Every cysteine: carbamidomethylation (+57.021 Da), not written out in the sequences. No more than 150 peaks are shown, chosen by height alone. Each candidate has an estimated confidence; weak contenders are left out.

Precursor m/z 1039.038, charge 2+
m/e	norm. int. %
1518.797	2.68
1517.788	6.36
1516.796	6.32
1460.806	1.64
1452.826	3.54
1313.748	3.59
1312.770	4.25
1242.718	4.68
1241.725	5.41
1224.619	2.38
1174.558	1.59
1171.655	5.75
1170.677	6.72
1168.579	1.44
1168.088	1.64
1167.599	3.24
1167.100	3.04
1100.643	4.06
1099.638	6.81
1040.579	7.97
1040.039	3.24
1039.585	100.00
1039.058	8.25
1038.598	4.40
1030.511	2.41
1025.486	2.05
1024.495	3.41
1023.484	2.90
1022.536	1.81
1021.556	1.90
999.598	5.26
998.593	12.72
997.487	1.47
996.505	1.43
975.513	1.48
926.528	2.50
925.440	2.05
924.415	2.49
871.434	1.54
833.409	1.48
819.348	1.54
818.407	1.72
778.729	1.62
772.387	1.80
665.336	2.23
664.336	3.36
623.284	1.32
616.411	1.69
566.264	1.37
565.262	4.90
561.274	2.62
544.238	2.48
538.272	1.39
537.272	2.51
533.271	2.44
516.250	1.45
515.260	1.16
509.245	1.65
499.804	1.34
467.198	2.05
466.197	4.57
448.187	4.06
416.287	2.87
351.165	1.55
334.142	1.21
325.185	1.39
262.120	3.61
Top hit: GEFNIGM[Oxidation]AAATPDGLTVAVVK
Confidence: confident
Also possible: n/a
Mods: oxidation on M7 | Share of listed intensity explained: 30% | Bonds covered: 10 of 20 | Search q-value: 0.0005 | Taxon: Myxococcus xanthus | Neutral mass: 2076.061 Da | Residues the ladder does not order: G1-F3, G6-M7, P12-L15, T16-V17, A18-K21
Assigned peaks:
int(FN): 262.120
b3: 334.142
y4: 416.287
b4: 448.187
y10 2+: 499.804
b5-NH3: 544.238
b5: 561.274
y6: 616.411
b8-NH3: 819.348
y10: 998.593
y10 M+1: 999.598
precursor-NH3 2+: 1030.511
y11: 1099.638
y11 M+1: 1100.643
y12: 1170.677
y13: 1241.725
y13 M+1: 1242.718
y14: 1312.770
y16-CH4SO: 1452.826
y16: 1516.796
y16 M+1: 1517.788
y16 M+2: 1518.797

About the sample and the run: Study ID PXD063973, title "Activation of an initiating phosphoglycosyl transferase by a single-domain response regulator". Sample source (organism): Myxococcus xanthus DK 1622. Conditions of this sample: strain: DK1622 background; material: cells. enzyme=trypsin. The peptide ions were fragmented by HCD; the mass spectrometer was Orbitrap Exploris 480.